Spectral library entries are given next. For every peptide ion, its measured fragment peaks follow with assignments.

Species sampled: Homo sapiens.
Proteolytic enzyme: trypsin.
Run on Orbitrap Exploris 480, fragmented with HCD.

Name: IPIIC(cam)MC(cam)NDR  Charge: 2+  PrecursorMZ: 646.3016
129.103 | 13%
133.045 | 4% Imm-C(cam)
135.839 | 3%
147.114 | 6%
175.120 | 23% y1
183.114 | 12%
183.150 | 77% a2
185.166 | 9%
199.181 | 6%
200.141 | 7%
211.109 | 8%
211.145 | 75% b2
211.170 | 4%
213.161 | 7%
215.140 | 4%
225.099 | 4%
226.121 | 4%
226.700 | 11%
228.135 | 23%
243.137 | 11%
244.137 | 7%
261.158 | 17%
272.127 | 5%
296.109 | 4%
314.175 | 8%
315.173 | 6%
324.230 | 17% b3
332.196 | 6%
403.233 | 12%
404.235 | 12%
428.152 | 5% y6++
498.222 | 4%
500.274 | 4%
533.280 | 6%
558.305 | 6%
564.224 | 10% y4
567.312 | 4%
589.763 | 34% y9++
611.333 | 4%
614.335 | 6%
615.809 | 4%
628.371 | 4%
629.329 | 5%
695.261 | 24% y5
738.386 | 6%
747.388 | 8%
834.449 | 4%
855.296 | 74% y6
855.490 | 4%
860.949 | 5%
865.525 | 8%
909.521 | 30%
952.575 | 8%
965.486 | 3%
968.378 | 100% y7
968.609 | 5%
996.554 | 14%
1078.576 | 6%
1081.463 | 43% y8
1082.452 | 19%
1089.630 | 4%
1133.622 | 12%
1178.513 | 21% y9
1179.537 | 11%
Est. probability: 0.99

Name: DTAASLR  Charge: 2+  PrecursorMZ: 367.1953
126.055 | 9%
132.675 | 4%
143.084 | 5%
144.066 | 49%
145.098 | 7% internal TA-CO
158.093 | 5% y1-NH3
171.077 | 9%
173.092 | 6% internal TA
175.119 | 23% y1
189.087 | 43% a2
199.072 | 38% b2-H2O
217.083 | 11% b2
221.489 | 4%
226.682 | 6%
226.711 | 10%
270.110 | 10% b3-H2O
271.178 | 6% y2-NH3
288.204 | 7% y2
358.210 | 6% y3-NH3
375.238 | 25% y3
446.273 | 62% y4
499.299 | 5% y5-H2O
517.311 | 100% y5
517.404 | 8%
697.864 | 5%
Est. probability: 0.99